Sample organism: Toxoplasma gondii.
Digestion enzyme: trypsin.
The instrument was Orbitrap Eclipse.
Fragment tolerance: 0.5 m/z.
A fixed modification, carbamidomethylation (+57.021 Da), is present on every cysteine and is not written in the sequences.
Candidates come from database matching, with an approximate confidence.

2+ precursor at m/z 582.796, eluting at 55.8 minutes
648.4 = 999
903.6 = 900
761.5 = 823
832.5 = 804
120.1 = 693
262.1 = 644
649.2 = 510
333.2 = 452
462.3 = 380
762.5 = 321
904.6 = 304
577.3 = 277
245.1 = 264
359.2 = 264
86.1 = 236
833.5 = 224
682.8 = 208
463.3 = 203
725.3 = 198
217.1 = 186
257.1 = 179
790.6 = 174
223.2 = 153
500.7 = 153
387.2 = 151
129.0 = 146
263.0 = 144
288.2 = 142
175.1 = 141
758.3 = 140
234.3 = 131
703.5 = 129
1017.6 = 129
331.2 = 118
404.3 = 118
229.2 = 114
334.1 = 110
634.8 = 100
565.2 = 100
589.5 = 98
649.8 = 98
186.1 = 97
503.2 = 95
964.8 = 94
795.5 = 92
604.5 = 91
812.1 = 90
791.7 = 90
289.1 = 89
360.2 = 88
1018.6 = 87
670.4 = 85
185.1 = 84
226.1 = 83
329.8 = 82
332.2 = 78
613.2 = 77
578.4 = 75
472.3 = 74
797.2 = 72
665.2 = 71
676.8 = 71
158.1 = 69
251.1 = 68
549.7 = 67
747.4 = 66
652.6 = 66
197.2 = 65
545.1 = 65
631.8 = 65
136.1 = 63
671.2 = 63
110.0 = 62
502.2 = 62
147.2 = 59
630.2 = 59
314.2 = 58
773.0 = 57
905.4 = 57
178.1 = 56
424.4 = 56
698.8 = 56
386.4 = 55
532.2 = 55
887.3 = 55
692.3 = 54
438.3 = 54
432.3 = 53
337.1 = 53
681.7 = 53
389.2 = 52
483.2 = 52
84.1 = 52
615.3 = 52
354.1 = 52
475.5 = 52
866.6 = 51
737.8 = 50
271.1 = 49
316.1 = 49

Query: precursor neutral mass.
First m/z − 1.00728, then × 2: 1163.577 Da.

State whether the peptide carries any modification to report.
The answer is no.

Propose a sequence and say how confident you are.
- FNAALADMGVR 99%

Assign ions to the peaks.
86.1 -> imm L/I, 158.1 -> y(1)-NH3+, 175.1 -> y(1)+, 234.3 -> a(2)+, 245.1 -> b(2)-NH3+, 262.1 -> b(2)+, 314.2 -> y(3)-NH3+, 316.1 -> b(3)-NH3+, 331.2 -> y(3)+, 333.2 -> b(3)+, 386.4 -> b(4)-H2O+, 387.2 -> b(4)-NH3+, 404.3 -> b(4)+, 462.3 -> y(4)+, 577.3 -> y(5)+, 578.4 -> y(5)+ isotope, 648.4 -> y(6)+, 703.5 -> b(7)+, 761.5 -> y(7)+, 762.5 -> y(7)+ isotope, 832.5 -> y(8)+, 833.5 -> y(8)+ isotope, 903.6 -> y(9)+, 904.6 -> y(9)+ isotope, 1017.6 -> y(10)+, 1018.6 -> y(10)+ isotope

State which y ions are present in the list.
y1, y3, y4, y5, y6, y7, y8, y9 and y10.

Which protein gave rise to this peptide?
Uncharacterized protein (TGME49_246720, A0A125YIW9), residues 62 to 72.

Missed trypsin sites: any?
None.